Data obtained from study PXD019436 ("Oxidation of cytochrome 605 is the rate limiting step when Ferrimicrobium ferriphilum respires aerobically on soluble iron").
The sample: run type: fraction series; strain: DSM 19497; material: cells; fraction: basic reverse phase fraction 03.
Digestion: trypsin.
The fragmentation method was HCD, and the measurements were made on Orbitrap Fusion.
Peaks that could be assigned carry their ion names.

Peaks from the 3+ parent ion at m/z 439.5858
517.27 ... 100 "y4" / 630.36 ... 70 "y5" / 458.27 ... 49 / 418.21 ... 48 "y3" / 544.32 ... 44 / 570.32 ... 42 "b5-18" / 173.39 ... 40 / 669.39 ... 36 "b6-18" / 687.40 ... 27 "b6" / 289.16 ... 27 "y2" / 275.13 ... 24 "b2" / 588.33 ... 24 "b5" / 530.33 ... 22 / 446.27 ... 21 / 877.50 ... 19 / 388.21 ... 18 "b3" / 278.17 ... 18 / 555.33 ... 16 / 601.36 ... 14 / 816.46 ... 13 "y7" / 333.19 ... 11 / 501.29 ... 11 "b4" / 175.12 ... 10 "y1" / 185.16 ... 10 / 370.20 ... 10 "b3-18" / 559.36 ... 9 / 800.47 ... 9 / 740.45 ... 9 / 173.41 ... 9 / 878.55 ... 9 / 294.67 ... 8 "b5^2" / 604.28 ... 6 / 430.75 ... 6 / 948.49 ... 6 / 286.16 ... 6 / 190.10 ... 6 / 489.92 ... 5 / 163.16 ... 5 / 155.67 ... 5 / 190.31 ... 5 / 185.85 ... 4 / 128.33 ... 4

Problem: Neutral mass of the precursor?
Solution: Result 1315.736 Da; calc: (m/z − 1.00728) × 3.

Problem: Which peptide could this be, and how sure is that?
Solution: HHILSVLVENR
Probability correct: 0.99